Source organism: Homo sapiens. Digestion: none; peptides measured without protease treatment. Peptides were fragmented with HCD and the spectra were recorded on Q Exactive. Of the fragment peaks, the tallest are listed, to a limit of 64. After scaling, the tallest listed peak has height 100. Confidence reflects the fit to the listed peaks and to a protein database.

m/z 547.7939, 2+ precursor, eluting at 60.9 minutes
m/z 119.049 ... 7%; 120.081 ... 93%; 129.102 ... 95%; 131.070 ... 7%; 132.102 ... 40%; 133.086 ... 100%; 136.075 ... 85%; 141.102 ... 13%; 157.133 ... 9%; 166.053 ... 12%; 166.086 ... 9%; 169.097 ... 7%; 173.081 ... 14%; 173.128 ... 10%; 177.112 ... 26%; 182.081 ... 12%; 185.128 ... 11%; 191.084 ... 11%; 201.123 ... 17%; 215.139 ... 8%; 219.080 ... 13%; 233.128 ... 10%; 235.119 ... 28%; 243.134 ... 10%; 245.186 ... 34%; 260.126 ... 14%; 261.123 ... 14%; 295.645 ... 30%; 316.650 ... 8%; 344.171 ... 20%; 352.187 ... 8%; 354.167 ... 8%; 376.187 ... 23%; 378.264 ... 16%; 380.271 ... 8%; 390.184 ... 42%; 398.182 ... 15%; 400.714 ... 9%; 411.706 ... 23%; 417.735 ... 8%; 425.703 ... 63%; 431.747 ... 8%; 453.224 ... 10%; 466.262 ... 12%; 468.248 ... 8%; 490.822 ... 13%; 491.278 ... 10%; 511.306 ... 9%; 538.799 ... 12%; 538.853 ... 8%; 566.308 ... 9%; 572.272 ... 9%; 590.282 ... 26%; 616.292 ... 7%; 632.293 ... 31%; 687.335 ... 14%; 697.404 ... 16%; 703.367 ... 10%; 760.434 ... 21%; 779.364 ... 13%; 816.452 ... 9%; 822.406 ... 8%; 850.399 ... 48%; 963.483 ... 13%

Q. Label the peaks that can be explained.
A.
immonium F 120.081
immonium Y 136.075
b(7)^2 425.703
b(7) 850.399
b(6)^2 390.184
y(1) 132.102
y(2) 245.186
b(5) 632.293
int PH 235.119
y(6) 697.404
b(3) 398.182
b(2) 261.123
int PHPHFA 687.335
b(6) 779.364
b(8) 963.483
y(8)^2 466.262
int AL 185.128
a(2) 233.128
int PHFA 453.224
int AL-CO 157.133
int PHFAL 566.308
b(5)^2 316.650
a(7) 822.406
y(7)^2 417.735

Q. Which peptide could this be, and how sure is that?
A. YPHPHFALL
Confidence in the match: very high